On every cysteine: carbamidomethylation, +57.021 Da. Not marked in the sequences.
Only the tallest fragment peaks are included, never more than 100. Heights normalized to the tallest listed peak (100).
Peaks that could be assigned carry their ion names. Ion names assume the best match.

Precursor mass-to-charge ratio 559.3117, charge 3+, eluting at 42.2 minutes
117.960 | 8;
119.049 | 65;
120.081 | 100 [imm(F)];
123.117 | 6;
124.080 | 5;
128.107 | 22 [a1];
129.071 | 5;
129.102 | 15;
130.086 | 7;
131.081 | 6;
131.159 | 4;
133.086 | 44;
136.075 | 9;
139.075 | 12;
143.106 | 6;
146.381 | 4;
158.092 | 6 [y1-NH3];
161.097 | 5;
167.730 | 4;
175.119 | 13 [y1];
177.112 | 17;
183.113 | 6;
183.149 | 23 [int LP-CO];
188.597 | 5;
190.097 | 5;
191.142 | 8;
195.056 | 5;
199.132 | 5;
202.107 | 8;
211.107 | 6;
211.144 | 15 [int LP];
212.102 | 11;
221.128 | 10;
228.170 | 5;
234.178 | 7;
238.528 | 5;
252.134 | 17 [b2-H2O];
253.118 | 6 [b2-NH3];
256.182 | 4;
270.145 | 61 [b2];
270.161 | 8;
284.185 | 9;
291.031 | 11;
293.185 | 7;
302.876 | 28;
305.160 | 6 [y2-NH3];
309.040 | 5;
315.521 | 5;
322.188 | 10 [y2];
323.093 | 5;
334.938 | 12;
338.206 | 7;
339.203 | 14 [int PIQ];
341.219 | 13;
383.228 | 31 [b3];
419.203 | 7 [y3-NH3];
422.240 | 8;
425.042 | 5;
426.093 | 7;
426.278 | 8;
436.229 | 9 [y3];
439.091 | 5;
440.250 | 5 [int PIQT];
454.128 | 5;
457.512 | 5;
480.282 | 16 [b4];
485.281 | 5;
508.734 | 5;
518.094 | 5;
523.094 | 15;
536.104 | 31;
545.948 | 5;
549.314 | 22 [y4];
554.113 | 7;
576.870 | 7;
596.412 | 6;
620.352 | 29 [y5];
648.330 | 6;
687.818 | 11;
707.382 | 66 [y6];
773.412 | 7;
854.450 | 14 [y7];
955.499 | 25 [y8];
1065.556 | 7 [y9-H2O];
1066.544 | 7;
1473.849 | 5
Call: [Acetyl]-INLPIQTFSALNFR
Probability correct: 0.85
PTMs: acetylation on the N-terminus; Formula: C78H122N20O21; Calculated monoisotopic mass: 1674.9093 Da; Explained intensity: 47%; Cleavages seen: 11 of 13; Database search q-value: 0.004; Source protein: Desmin (Des, P31001); Organism: Mus musculus; Observed mass: 1674.913 Da; Residues the ladder does not order: I1-N2, I5-Q6

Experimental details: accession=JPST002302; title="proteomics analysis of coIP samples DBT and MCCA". Sample from Mus musculus. Sample details: treatment: IgG control pull-down. Proteins were digested with trypsin. Spectra were acquired by HCD fragmentation; the instrument was Q Exactive.